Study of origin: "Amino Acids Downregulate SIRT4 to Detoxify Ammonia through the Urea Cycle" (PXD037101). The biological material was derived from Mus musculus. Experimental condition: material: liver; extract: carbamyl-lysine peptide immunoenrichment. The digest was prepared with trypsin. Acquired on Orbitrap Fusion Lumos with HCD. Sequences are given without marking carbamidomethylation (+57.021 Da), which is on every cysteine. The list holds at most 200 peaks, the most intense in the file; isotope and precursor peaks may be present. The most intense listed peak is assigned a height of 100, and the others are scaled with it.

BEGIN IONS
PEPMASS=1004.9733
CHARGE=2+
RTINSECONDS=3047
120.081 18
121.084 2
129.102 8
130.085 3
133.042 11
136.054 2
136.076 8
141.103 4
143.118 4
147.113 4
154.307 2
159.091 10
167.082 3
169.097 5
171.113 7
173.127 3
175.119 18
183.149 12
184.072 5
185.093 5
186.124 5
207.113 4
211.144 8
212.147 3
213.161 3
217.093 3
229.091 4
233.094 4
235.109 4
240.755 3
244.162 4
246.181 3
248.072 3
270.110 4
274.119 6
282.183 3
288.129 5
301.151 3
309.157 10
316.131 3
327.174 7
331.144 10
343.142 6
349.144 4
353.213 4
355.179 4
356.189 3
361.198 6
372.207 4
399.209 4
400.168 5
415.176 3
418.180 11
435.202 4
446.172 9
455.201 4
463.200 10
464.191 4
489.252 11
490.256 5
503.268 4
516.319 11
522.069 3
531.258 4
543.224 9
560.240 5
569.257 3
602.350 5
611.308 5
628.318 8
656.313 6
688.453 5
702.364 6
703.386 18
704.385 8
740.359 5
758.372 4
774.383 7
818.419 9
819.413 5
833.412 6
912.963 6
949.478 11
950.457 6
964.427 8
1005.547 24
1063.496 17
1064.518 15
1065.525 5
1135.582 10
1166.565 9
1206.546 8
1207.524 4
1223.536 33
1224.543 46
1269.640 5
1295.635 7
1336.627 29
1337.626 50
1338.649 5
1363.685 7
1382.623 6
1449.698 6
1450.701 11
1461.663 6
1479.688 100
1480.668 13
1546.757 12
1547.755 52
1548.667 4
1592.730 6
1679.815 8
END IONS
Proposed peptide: FSNNPILCNMDTIQWR 99%
PTMs: only the fixed ones; Theoretical neutral mass: 2007.9295 Da; Precursor mass error: +1.3 ppm; Backbone bonds with an ion: 12 of 15; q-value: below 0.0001; Order not shown by the fragments: F1-S2, N9-M10
Fragment annotation: 175.119 [y1], 361.198 [y2], 489.252 [y3], 602.350 [y4], 703.386 [y5], 818.419 [y6], 1063.496 [y8], 1223.536 [y9], 1336.627 [y10], 1449.698 [y11], 1546.757 [y12], 235.109 [b2], 463.200 [b4], 560.240 [b5], 217.093 [b2-H2O], 331.144 [b3-H2O], 446.172 [b4-NH3], 543.224 [b5-NH3], 656.313 [b6-NH3], 207.113 [a2], 435.202 [a4], 120.081 [F immonium], 133.042 [C(cam) immonium], 159.091 [W immonium], 121.084 [F immonium iso1], 490.256 [y3 iso1], 704.385 [y5 iso1], 1224.543 [y9 iso1]